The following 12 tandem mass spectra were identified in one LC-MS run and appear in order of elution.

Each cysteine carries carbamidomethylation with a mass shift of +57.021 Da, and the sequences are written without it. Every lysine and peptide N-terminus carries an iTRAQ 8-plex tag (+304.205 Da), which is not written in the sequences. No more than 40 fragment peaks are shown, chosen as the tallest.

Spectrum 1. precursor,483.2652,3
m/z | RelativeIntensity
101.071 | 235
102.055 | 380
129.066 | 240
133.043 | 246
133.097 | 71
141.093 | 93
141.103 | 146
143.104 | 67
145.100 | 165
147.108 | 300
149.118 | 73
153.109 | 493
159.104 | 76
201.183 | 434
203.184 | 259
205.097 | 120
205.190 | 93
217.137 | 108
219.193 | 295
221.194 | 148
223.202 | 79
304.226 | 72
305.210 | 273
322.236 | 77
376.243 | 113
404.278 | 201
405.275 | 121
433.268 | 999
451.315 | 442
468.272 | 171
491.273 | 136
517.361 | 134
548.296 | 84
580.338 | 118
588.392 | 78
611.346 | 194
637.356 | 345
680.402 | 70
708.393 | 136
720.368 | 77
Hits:
- QFGAECK	0.99
Calculated monoisotopic mass: 1446.7751 Da
Intensity explained: 45%
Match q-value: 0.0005
Measured neutral mass: 1446.774 Da
What each peak is: {"Imm-Q": 101.071, "Imm-E": 102.055, "Imm-C(cam)": 133.043, "cleaved tag": 305.210, "a1": 405.275, "b1": 433.268, "y1": 451.315, "b2": 580.338, "y2": 611.346, "b3": 637.356, "a4": 680.402, "b4": 708.393}

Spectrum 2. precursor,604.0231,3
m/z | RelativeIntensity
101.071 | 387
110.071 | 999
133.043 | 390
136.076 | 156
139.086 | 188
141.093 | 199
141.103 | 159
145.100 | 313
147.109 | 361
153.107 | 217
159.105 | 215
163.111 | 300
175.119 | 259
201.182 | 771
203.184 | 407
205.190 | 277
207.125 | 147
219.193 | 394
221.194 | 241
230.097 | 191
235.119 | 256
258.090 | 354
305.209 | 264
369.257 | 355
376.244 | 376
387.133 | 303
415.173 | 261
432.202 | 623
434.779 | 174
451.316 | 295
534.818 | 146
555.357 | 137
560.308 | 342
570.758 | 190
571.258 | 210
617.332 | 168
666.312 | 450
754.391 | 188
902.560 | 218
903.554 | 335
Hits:
- KMAEQYK	0.90
Calculated monoisotopic mass: 1809.0587 Da
Intensity explained: 12%
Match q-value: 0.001
Protein: Myosin-11 (MYH11, A0A452E5B5)
Position in protein: 1863-1869
Measured neutral mass: 1809.047 Da
What each peak is: {"Imm-Q": 101.071, "Imm-Y": 136.076, "b1 2+": 369.257, "b2 2+": 434.779, "y1": 451.316, "b4 2+": 534.818}

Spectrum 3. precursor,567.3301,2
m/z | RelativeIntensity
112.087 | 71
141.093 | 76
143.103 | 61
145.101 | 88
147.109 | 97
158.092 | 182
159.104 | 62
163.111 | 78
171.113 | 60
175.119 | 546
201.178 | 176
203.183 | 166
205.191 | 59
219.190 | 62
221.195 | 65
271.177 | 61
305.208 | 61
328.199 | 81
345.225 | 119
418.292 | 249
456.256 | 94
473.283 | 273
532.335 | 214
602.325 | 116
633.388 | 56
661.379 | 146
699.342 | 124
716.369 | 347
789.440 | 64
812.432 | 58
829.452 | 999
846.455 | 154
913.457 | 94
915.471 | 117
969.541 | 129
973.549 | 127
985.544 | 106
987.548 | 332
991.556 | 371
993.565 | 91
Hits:
- LNEQGLR	0.99
Calculated monoisotopic mass: 1132.6507 Da
Intensity explained: 46%
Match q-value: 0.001
Protein: Collagen alpha-2(VI) chain (COL6A2, A0A8C2NYL9)
Position in protein: 204-210
Measured neutral mass: 1132.646 Da
What each peak is: {"Imm-R-NH3": 112.087, "y1-NH3": 158.092, "GL internal": 171.113, "y1": 175.119, "y2-NH3": 271.177, "y3-NH3": 328.199, "y3": 345.225, "b1": 418.292, "y4-NH3": 456.256, "y4": 473.283, "b2": 532.335, "y5": 602.325, "a3": 633.388, "b3": 661.379, "y6-NH3": 699.342, "y6": 716.369, "b4": 789.440, "b5": 846.455}

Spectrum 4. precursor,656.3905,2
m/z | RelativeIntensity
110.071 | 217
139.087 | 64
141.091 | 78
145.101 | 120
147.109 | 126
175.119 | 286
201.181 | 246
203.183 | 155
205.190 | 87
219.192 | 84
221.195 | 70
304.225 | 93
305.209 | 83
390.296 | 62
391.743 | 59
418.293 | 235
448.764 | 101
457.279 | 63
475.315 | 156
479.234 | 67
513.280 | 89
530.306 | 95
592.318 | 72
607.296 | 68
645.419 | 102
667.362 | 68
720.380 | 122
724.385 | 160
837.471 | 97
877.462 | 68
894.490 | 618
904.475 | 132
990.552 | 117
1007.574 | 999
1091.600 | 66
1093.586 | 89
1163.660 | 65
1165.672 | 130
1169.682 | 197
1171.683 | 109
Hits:
- LGLGHNQIR	0.99
Calculated monoisotopic mass: 1310.7726 Da
Intensity explained: 58%
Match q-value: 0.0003
Protein: Biglycan (BGN, A0A452DTM3)
Position in protein: 263-271
Measured neutral mass: 1310.766 Da
What each peak is: {"Imm-H": 110.071, "y1": 175.119, "a1": 390.296, "b5 2+": 391.743, "b1": 418.293, "b6 2+": 448.764, "b2": 475.315, "y4-NH3": 513.280, "y4": 530.306, "b4": 645.419, "y5": 667.362, "y6": 724.385, "y7": 837.471, "y8-NH3": 877.462, "y8": 894.490, "b7-NH3": 1007.574}

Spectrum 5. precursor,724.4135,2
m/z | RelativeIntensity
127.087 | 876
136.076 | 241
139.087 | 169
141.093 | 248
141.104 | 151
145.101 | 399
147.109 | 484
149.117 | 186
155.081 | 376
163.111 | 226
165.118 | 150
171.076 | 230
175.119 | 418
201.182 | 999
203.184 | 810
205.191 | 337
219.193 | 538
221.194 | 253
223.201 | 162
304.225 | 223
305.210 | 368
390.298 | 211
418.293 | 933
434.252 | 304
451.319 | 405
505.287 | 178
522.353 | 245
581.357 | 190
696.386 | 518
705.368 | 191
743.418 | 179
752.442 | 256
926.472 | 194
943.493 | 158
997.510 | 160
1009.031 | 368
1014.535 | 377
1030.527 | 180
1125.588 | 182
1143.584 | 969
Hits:
- LYDTEAK	0.98
Calculated monoisotopic mass: 1446.8180 Da
Intensity explained: 28%
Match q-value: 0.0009
Protein: WD repeat-containing protein 91 (WDR91, A0A8C2NTE9)
Position in protein: 476-482
Measured neutral mass: 1446.812 Da
What each peak is: {"Imm-Y": 136.076, "cleaved tag": 305.210, "a1": 390.298, "b1": 418.293, "y1": 451.319, "y2": 522.353, "b2": 581.357, "b3": 696.386, "y4": 752.442, "b5": 926.472, "b6": 997.510, "y6": 1030.527}

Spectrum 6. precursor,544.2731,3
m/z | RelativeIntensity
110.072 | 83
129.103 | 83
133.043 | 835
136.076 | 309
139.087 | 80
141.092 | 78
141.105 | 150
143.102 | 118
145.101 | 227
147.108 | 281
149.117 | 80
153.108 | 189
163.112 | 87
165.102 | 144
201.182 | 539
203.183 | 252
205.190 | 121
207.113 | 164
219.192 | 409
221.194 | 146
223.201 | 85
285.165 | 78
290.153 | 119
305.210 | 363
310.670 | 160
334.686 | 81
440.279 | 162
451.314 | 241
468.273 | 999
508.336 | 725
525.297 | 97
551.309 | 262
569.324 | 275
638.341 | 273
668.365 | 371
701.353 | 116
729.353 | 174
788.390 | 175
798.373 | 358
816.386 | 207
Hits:
- YTCSFCGK	0.99
Calculated monoisotopic mass: 1629.8105 Da
Intensity explained: 58%
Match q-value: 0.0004
Measured neutral mass: 1629.797 Da
What each peak is: {"Imm-C(cam)": 133.043, "Imm-Y": 136.076, "cleaved tag": 305.210, "y3 2+": 334.686, "a1": 440.279, "y1": 451.314, "b1": 468.273, "y2": 508.336, "b2-H2O": 551.309, "b2": 569.324, "y3": 668.365, "a3": 701.353, "b3": 729.353, "a4": 788.390, "b4-H2O": 798.373, "b4": 816.386}

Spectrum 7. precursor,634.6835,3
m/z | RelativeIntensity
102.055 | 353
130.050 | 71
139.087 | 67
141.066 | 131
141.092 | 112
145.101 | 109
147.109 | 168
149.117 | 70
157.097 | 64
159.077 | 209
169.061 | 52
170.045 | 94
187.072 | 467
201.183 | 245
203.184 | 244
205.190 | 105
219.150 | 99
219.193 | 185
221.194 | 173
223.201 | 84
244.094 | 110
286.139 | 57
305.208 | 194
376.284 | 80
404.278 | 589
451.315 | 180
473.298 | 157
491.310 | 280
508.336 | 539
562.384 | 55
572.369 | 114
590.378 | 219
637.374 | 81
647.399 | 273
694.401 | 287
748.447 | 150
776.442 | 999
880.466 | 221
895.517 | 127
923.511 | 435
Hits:
- VSVGEFVGEGEGK	0.99
Calculated monoisotopic mass: 1901.0356 Da
Intensity explained: 76%
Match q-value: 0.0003
Measured neutral mass: 1901.029 Da
What each peak is: {"Imm-E": 102.055, "VG internal": 157.097, "GE-CO internal": 159.077, "GE-H2O internal": 169.061, "GE internal": 187.072, "GEG internal": 244.094, "VGE internal": 286.139, "cleaved tag": 305.208, "a1": 376.284, "b1": 404.278, "y1": 451.315, "b2-H2O": 473.298, "b2": 491.310, "y2": 508.336, "a3": 562.384, "b3-H2O": 572.369, "b3": 590.378, "y3": 637.374, "b4": 647.399, "y4": 694.401, "a5": 748.447, "b5": 776.442, "y6": 880.466, "a6": 895.517, "b6": 923.511}

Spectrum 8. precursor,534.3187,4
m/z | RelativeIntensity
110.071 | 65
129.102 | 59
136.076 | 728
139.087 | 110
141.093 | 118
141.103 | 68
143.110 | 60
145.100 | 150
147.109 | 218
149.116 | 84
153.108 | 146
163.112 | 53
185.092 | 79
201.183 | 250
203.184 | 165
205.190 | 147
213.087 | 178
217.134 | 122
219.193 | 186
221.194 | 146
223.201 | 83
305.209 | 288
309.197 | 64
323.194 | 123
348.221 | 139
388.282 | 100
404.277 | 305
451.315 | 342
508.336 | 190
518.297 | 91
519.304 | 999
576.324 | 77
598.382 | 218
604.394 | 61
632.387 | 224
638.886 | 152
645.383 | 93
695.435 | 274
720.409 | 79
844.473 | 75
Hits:
- VDLPDKYPFK	0.99
Calculated monoisotopic mass: 2133.2602 Da
Intensity explained: 60%
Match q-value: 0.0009
Measured neutral mass: 2133.246 Da
What each peak is: {"Imm-Y": 136.076, "PD-CO internal": 185.092, "PD internal": 213.087, "cleaved tag": 305.209, "y3 2+": 348.221, "b1": 404.277, "y1": 451.315, "b2": 519.304, "y2": 598.382, "a3": 604.394, "b3": 632.387, "b6 2+": 638.886, "PDK internal": 645.383, "y3": 695.435, "b7 2+": 720.409, "b5": 844.473}

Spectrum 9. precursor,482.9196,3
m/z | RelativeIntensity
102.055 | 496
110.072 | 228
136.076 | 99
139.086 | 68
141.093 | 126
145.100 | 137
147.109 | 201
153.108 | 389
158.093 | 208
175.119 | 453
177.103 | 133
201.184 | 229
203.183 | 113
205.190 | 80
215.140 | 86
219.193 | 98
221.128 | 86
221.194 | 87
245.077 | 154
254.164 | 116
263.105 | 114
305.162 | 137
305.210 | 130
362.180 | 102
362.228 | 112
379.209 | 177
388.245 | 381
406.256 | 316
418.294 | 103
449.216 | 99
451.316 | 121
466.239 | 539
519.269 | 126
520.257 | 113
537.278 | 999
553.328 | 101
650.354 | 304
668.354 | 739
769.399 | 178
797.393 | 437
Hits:
- TFDEIASGFR	0.99
Calculated monoisotopic mass: 1445.7457 Da
Intensity explained: 65%
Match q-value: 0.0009
Measured neutral mass: 1445.737 Da
What each peak is: {"Imm-E": 102.055, "y1-NH3": 158.093, "y1": 175.119, "DE internal": 245.077, "y2-NH3": 305.162, "cleaved tag": 305.210, "y3-NH3": 362.180, "y3": 379.209, "b1": 406.256, "y4-NH3": 449.216, "y4": 466.239, "y5-H2O": 519.269, "y5-NH3": 520.257, "y5": 537.278, "b2": 553.328, "y6": 650.354, "b3": 668.354, "a4": 769.399, "b4": 797.393}

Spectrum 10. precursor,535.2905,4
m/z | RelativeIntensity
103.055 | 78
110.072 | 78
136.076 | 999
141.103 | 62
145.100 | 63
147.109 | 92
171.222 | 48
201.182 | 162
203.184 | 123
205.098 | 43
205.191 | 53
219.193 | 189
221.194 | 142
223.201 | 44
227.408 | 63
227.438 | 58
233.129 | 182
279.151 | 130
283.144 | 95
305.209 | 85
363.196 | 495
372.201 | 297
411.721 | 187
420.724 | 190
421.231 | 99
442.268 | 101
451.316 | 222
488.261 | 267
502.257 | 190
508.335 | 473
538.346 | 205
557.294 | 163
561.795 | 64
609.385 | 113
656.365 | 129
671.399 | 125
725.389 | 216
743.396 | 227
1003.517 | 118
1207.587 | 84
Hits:
- HDVSPYFGLFYGK	0.99
Calculated monoisotopic mass: 2137.1458 Da
Intensity explained: 67%
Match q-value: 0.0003
Measured neutral mass: 2137.133 Da
What each peak is: {"Imm-H": 110.072, "Imm-Y": 136.076, "FG internal": 205.098, "b2 2+": 279.151, "cleaved tag": 305.209, "b4-H2O 2+": 363.196, "b4 2+": 372.201, "b5-H2O 2+": 411.721, "b5 2+": 420.724, "b1": 442.268, "y1": 451.316, "b6 2+": 502.257, "y2": 508.335, "b2": 557.294, "b3": 656.365, "y3": 671.399, "b4-H2O": 725.389, "b4": 743.396, "b6": 1003.517, "b8": 1207.587}

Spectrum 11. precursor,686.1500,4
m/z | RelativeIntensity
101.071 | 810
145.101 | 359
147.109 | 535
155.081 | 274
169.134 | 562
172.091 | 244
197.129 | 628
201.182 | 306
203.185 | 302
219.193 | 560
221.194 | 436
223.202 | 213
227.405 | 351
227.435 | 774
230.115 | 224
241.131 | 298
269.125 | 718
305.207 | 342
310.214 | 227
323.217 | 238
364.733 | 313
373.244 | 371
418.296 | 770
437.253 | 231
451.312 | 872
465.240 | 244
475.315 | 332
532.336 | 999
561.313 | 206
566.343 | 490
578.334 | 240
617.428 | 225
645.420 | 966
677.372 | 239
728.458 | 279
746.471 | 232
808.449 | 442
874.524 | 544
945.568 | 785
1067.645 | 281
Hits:
- LGGLTQAPGNPVLAVQINQDK	0.99
Calculated monoisotopic mass: 2740.5697 Da
Intensity explained: 51%
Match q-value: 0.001
Measured neutral mass: 2740.571 Da
What each peak is: {"Imm-Q": 101.071, "PGN internal": 269.125, "PVL internal": 310.214, "b1": 418.296, "y1": 451.312, "b2": 475.315, "b3": 532.336, "y2": 566.343, "a4": 617.428, "b4": 645.420, "y3-NH3": 677.372, "b5-H2O": 728.458, "b5": 746.471, "y4": 808.449, "b6": 874.524, "b7": 945.568}

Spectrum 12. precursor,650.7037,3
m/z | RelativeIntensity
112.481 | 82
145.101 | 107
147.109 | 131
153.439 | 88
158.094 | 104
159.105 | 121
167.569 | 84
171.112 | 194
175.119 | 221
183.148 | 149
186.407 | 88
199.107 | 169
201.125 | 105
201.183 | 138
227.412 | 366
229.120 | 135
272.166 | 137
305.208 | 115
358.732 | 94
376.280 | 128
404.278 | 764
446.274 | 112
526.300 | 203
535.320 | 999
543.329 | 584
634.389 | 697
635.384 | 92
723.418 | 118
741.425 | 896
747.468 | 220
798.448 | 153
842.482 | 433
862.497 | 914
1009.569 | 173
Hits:
- VMVLDFVTPTPLGTR	0.99
Calculated monoisotopic mass: 1949.0963 Da
Intensity explained: 80%
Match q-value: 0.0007
Measured neutral mass: 1949.089 Da
What each peak is: {"y1-NH3": 158.094, "LG internal": 171.112, "y1": 175.119, "TP internal": 199.107, "VT internal": 201.125, "LD internal": 229.120, "y5 2+": 272.166, "a1": 376.280, "b1": 404.278, "y4": 446.274, "y5-NH3": 526.300, "b2": 535.320, "y5": 543.329, "b3": 634.389, "y7-H2O": 723.418, "y7": 741.425, "b4": 747.468, "y8": 842.482, "b5": 862.497, "b6": 1009.569}

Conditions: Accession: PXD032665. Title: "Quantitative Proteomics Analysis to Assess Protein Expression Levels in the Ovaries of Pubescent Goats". This sample is of Capra hircus origin. Ovarian proteins extracted, trypsin digested, iTRAQ labelled and pooled; Easy-nLC 1200 C18 nano-LC (60 min gradient) coupled to Orbitrap Exploris 480, nano-ESI positive, data-dependent acquisition with HCD. Sample details: strain: Anhui white goat; material: ovary; itraq mix: prepubertal and pubertal ovaries. Digestion was done with trypsin.